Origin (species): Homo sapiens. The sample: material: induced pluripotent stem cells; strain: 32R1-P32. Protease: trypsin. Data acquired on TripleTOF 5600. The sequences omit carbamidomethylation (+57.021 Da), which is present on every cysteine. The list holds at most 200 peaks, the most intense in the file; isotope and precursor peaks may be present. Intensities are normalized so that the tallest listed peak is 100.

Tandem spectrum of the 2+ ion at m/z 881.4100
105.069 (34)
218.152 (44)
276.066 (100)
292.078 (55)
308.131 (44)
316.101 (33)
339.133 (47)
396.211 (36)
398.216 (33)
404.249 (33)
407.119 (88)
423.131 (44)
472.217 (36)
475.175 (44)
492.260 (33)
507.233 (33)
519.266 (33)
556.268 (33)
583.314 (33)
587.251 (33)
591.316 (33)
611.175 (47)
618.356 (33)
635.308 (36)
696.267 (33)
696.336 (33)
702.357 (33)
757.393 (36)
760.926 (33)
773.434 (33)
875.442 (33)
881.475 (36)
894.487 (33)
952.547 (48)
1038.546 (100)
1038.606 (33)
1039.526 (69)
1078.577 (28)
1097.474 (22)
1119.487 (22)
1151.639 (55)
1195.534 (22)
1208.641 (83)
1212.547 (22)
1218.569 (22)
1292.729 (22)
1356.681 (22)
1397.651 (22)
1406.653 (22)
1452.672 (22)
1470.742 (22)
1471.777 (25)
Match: MCDFGISGYLVDSVAK
How sure: secure
Modifications: only the fixed ones
Precursor error: -3.3 ppm
Share of listed intensity explained: 27%
Precursor neutral mass: 1760.805 Da
Interpreted peaks: 1038.546 (y10); 1208.641 (y12); 292.078 (b2); 1151.639 (y11); 423.131 (int. CDF); 218.152 (y2); 404.249 (y4); 519.266 (y5); 894.487 (y8); 618.356 (y6); 1470.742 (y14)